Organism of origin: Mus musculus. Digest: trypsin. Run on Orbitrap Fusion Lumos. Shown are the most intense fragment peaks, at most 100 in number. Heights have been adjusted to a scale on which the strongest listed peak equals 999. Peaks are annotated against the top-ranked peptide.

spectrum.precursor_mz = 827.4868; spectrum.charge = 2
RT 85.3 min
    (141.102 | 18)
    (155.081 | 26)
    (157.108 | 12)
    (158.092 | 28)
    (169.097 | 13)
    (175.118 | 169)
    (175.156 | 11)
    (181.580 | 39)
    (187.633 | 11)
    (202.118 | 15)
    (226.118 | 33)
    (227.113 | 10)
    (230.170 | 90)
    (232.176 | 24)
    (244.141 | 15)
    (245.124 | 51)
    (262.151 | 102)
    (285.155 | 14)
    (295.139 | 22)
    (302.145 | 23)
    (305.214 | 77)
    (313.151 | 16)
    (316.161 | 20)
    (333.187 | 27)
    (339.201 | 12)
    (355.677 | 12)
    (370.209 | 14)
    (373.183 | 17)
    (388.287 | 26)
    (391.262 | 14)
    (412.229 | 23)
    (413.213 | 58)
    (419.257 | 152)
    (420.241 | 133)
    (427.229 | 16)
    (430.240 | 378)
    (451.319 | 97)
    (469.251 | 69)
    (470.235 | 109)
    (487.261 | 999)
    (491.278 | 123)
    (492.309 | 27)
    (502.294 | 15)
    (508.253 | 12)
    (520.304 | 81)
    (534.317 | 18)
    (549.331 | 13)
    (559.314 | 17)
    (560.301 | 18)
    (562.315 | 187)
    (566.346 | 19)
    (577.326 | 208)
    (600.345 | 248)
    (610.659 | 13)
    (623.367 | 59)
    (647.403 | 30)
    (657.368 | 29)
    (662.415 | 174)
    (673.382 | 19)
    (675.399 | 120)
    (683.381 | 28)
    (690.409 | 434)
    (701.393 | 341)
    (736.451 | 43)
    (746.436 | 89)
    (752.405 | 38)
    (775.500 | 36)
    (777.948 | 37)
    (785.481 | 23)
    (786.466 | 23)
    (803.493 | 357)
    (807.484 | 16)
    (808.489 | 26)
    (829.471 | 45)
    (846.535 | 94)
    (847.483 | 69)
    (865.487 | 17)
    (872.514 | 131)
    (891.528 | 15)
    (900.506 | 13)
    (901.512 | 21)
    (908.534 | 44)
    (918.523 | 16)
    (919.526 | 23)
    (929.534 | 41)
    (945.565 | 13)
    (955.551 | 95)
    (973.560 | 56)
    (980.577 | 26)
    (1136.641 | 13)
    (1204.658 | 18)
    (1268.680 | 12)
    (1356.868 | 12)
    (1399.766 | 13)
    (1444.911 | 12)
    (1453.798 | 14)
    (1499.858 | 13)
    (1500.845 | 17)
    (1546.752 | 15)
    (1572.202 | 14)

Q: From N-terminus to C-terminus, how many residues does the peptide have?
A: It contains 11 residues.

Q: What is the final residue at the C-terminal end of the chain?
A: Lysine, symbol K.

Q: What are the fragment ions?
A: 562.315 b3, 420.241 b1, 491.278 b2, 675.399 b4, 451.319 y1, 746.436 b5, 305.214 whole tag, 847.483 b6, 623.367 y3, 829.471 b6-H2O, 908.534 y6, 736.451 y4, 647.403 a4, 566.346 y2, 534.317 a3, 807.484 y5, 918.523 b7, 900.506 b7-H2O

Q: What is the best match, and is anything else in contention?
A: (+304.21)-DAALATALGDK(+304.21)
ID confidence: very high

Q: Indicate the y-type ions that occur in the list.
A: y1, y2, y3, y4, y5 and y6.

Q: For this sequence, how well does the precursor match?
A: The calculated m/z comes out at 827.4870, for an error of -0.2 ppm.

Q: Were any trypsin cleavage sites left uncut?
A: Count: 0.

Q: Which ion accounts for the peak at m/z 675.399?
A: mz=675.399; ion=b4; description=the first 4 residues (DAAL), charge 1+